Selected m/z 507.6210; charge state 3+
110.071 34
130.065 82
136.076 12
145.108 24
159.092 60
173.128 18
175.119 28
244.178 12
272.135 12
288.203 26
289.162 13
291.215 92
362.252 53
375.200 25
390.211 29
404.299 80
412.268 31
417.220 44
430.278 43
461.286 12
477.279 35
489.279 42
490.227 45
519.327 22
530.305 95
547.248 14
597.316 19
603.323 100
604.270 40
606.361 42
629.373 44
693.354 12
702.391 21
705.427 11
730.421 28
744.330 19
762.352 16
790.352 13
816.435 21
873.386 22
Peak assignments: y1 at 291.215, y2 at 404.299, y3 at 519.327, y4 at 606.361, y5 at 705.427, b3 at 390.211, b4 at 489.279, b5 at 603.323, b6 at 702.391, b7 at 816.435, a4 at 461.286, cleaved tag at 145.108
Ranked matches:
- (+144.10)-STGVNVNVSDLK(+144.10), 0.99
Mods: an iTRAQ 4-plex tag on the N-terminus and an iTRAQ 4-plex tag on K12
Chemical formula: C59[13C]6H113N17[15N]2O22
Theoretical neutral mass: 1519.8450 Da
Precursor error: -2.5 ppm
Explained intensity: 36%
Taxon: Mus musculus
Order taken from the database: S1-G3

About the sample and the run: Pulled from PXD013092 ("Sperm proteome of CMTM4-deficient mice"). The sample derives from Mus musculus. Sample conditions: material: sperm; itraq mix: Cmtm4 knockout and wild type. Digestion was done with trypsin. Spectra from Q Exactive.